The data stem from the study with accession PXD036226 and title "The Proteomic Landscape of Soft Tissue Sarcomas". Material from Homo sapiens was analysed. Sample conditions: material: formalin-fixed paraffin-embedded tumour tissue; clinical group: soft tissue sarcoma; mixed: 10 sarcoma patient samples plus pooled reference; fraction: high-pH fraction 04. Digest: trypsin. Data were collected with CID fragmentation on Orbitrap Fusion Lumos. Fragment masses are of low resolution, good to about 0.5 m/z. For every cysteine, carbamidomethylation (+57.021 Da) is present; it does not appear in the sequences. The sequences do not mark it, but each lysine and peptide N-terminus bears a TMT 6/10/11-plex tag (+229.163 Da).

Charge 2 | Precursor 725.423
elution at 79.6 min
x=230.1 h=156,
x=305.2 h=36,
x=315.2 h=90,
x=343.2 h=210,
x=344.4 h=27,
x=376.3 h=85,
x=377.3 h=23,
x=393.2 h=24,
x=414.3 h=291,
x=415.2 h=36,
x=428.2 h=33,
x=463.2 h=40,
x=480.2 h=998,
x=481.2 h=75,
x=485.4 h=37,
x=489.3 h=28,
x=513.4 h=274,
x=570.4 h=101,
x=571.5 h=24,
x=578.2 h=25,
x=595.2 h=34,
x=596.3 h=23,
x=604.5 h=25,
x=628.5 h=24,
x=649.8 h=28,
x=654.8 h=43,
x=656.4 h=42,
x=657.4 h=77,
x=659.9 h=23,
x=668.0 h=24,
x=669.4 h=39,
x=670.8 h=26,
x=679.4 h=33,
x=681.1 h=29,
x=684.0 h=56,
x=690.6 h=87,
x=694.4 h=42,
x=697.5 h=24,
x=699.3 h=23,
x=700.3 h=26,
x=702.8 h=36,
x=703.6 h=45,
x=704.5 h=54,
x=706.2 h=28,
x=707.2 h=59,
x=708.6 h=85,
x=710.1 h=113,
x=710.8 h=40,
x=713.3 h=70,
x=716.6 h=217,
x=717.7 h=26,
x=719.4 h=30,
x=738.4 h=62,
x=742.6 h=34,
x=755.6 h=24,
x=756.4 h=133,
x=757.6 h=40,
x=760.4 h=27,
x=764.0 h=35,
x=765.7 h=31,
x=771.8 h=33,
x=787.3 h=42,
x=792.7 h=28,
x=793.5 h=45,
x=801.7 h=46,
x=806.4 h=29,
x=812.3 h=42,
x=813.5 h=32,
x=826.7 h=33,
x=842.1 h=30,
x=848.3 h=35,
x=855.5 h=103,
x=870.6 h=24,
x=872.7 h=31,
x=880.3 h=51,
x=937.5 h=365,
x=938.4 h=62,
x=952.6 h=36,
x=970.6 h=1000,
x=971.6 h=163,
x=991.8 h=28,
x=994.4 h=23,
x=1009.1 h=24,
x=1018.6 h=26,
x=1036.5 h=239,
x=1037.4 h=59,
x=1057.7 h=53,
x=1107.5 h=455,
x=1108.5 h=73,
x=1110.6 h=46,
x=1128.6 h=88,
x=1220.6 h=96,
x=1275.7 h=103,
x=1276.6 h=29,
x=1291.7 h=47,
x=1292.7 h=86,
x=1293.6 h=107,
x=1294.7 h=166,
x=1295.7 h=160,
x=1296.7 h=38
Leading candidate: LAVGSVVDSAFR
Probability correct: 0.99
Competing matches: nothing close
Calculated mass: 1448.8190 Da
Intensity explained: 68%
Cleavages seen: 11 of 11
Taxon: Homo sapiens
Measured neutral mass: 1448.831 Da
Annotated peaks: 393.2: y3, 480.2: y4, 595.2: y5, 694.4: y6, 793.5: y7, 937.5: y9, 1036.5: y10, 1107.5: y11, 343.2: b1, 414.3: b2, 513.4: b3, 570.4: b4, 657.4: b5, 756.4: b6, 855.5: b7, 970.6: b8, 1057.7: b9, 1128.6: b10, 1275.7: b11, 305.2: y2-NH3, 376.3: y3-NH3, 463.2: y4-NH3, 578.2: y5-NH3, 1018.6: y10-H2O, 738.4: b6-H2O, 952.6: b8-H2O, 1110.6: b10-H2O, 315.2: a1, 485.4: a3, 716.6: precursor-H2O(2+), 377.3: y3-NH3 13C, 415.2: b2 13C, 481.2: y4 13C, 571.5: b4 13C, 757.6: b6 13C, 938.4: y9 13C, 971.6: b8 13C, 1037.4: y10 13C, 1108.5: y11 13C, 1276.6: b11 13C